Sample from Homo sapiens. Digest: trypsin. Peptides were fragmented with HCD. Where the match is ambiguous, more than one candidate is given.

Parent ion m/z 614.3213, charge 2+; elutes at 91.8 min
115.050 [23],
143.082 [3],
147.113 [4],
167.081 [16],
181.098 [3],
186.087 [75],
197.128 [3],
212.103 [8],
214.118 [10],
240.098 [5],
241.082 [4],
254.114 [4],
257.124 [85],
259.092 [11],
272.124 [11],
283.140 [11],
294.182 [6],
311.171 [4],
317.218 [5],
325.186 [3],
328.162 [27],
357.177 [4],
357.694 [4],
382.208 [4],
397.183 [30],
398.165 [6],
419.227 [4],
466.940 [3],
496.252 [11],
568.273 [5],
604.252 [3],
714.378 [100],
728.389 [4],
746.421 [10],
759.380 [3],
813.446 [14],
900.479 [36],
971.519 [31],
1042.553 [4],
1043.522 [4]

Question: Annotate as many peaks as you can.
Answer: 147.113 = y1 +K; 317.218 = y3 +GL; 714.378 = y7; 357.694 = y7²⁺; 813.446 = y8 +V; 900.479 = y9 +S; 971.519 = y10 +A; 1042.553 = y11 +A; 115.050 = b1 +(carb)-A; 186.087 = b2 +A; 257.124 = b3 +A; 328.162 = b4 +A; 397.183 = b5-H2O; 496.252 = b6-H2O; 143.082 = internal AA; 197.128 = internal VP; 212.103 = internal PN; 214.118 = internal AAA; 283.140 = internal PNA; 311.171 = internal VPN; 357.177 = internal ADGL; 382.208 = internal VPNA; 398.165 = internal PNAD; 568.273 = internal PNADGL

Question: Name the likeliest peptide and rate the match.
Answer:
  (carb)-AAAASVPNADGLK | 0.99

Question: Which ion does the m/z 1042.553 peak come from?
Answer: The peak at m/z 1042.553 is assigned to y11, which represents the last 11 residues (AASVPNADGLK), charge 1+.